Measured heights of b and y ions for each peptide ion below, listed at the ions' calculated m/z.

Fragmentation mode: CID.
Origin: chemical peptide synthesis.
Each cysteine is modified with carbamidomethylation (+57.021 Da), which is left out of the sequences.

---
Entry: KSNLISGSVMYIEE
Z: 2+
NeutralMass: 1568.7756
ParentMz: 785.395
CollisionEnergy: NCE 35
mz: [277.103,330.177,390.187,394.219,443.261,509.273,553.250,556.345,590.805,643.377,647.347,684.291,700.399,711.869,870.391,886.499,927.413,1014.445,1017.540,1127.529,1180.603,1293.687,1354.656,1422.730,1441.688]
RelativeIntensity: [12,2,12,1,8,3,14,37,13,13,24,21,11,100,3,26,10,33,33,8,46,81,1,4,1]
annotation: ["y2","b3","y3","b8^2","b4","b10^2","y4","b5","b11^2","b6","b12^2","y5","b7","b13^2","y7","b9","y8","y9","b10","y10","b11","b12","y12","b13","y13"]

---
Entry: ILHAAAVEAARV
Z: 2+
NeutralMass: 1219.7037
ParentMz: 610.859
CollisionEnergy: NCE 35
mz: [274.187,322.690,345.224,364.234,393.727,416.262,435.271,497.775,506.309,545.304,552.320,554.317,577.346,644.373,676.414,715.410,786.447,805.457,857.484,876.494,947.531,994.543]
RelativeIntensity: [2,1,2,15,2,7,9,100,11,13,44,5,10,15,8,23,37,5,34,2,3,6]
annotation: ["y2","y6^2","y3","b3","y8^2","y4","b4","y10^2","b5","y5","b11^2","y11^2","b6","y6","b7","y7","y8","b8","y9","b9","b10","y10"]

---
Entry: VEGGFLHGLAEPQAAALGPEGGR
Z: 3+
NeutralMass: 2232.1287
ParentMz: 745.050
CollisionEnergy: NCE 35
mz: [289.162,515.257,562.296,572.279,626.818,662.336,668.338,685.363,703.857,756.400,774.894,827.437,831.436,859.947,898.474,910.478,972.994,981.515,1003.016,1110.558,1123.585,1252.628]
RelativeIntensity: [1,33,27,76,1,1,7,19,7,12,58,8,100,59,4,5,2,3,2,12,2,1]
annotation: ["y3","y5","y12^2","y6","y13^2","y14^2","b13^2","y7","b14^2","y8","b16^2","y9","b17^2","b18^2","y10","b9","b20^2","b10","y21^2","b11","y12","y13"]

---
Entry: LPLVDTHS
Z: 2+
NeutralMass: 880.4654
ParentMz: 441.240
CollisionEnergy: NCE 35
mz: [211.144,243.109,324.228,336.172,344.156,384.698,388.719,423.297,459.183,538.324,558.252,671.336,768.389,776.430]
RelativeIntensity: [12,1,5,4,13,100,14,8,11,13,15,27,9,5]
annotation: ["b2","y2","b3","y6^2","y3","y7^2","b7^2","b4","y4","b5","y5","y6","y7","b7"]

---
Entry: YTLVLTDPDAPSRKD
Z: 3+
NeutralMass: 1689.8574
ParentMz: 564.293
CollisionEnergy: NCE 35
mz: [265.118,301.666,337.185,378.202,394.698,418.241,443.225,477.271,500.738,505.273,551.262,590.355,602.326,607.804,657.338,673.363,691.403,713.880,764.404,779.417,788.390,806.429,885.442,903.482,1000.469]
RelativeIntensity: [15,1,7,7,1,1,40,21,12,3,39,7,5,74,51,14,13,100,19,2,9,5,5,2,1]
annotation: ["b2","y5^2","y6^2","b3","y7^2","y3","y8^2","b4","y9^2","y4","y10^2","b5","y5","y11^2","y12^2","y6","b6","y13^2","y14^2","b14^2","y7","b7","y8","b8","y9"]